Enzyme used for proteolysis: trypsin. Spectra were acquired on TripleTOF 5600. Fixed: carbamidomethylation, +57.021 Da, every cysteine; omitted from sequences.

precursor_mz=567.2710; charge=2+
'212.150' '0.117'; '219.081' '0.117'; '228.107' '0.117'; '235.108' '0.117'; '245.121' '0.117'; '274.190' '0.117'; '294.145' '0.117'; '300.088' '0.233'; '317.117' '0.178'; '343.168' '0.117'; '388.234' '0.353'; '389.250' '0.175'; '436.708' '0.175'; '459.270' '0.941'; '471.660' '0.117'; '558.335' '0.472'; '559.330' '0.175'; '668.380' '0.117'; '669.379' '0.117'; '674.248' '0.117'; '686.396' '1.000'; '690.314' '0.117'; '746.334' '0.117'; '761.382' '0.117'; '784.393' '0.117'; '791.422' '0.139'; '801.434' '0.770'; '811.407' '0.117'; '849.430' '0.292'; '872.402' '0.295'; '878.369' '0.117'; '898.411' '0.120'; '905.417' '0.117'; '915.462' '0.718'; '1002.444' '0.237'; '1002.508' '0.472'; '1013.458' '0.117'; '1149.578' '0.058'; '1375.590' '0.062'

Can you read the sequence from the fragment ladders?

Converting the precursor at m/z 567.2710 (2+) to neutral mass gives 1132.527 Da.

y fragments, read from the C-terminus, starting with one water and one proton (19.018):
y2 274.190: +255.172 = perhaps R + V (order unknown)
y3 388.234: +114.044 = N
y4 459.270: +71.036 = A
y5 558.335: +99.065 = V
y6 686.396: +128.061 = Q
y7 801.434: +115.038 = D
y8 915.462: +114.028 = N
y9 1002.508: +87.046 = S
Gap between the last y ion and the whole peptide (MH+): 131.03 = M

Combined: MSNDQVAN<gap 255.172>. These steps give only the mass of each gap.

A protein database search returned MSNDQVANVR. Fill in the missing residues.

- VR: calculated 255.170, observed 255.172
Calculated mass 1132.530 Da; observed 1132.527 Da.

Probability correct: 99%
Peak labels:
ion	m/z
y_2	274.190
y_3	388.234
y_4	459.270
y_5	558.335
y_6	686.396
y_7	801.434
y_8	915.462
y_9	1002.508
b_2	219.081
y_6-NH3	669.379
y_7-NH3	784.393